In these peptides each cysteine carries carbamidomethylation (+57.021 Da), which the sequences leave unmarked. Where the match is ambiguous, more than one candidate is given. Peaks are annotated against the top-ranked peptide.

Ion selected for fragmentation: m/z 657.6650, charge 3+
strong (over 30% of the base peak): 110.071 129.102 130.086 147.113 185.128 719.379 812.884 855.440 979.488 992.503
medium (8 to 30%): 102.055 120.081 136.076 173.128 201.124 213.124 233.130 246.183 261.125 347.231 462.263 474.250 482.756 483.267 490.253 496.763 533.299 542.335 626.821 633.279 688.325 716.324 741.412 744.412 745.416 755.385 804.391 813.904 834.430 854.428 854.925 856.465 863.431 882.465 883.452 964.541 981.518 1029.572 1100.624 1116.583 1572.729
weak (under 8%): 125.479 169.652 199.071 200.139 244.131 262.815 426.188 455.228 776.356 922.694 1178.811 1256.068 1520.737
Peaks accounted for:
147.11 y1
246.18 y2
347.23 y3
462.26 y4
533.30 y5
719.38 y6
979.49 y8
490.25 y8++
741.41 b7
855.44 b8
992.50 b9
496.76 b9++
626.82 b11++
755.39 b13++
812.88 b14++
863.43 b15++
129.10 y1-H2O
130.09 y1-NH3
804.39 b14-NH3++
173.13 internal-SL-CO
201.12 internal-SL
233.13 internal-PY-CO
261.13 internal-PY
110.07 imm H
136.08 imm Y
Proposed sequence: GSLRQQANHPYWADTVK
Match confidence: near certain, 99%
Mods: none | Calculated monoisotopic mass: 1969.9759 Da | Matched intensity: 62% | Cleavages seen: 9 of 16 | Source protein: DNA topoisomerase 3-beta-1 (TOP3B, O95985) | Species: Homo sapiens | Residues whose order the peaks leave open: G1-A7, P10-Y11

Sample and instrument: The sample was obtained from Homo sapiens. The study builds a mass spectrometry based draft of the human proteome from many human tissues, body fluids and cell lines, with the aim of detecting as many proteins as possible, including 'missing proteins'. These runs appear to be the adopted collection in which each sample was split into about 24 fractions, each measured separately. Peptides were generated by digestion with trypsin. The technique used to fragment the peptides was HCD.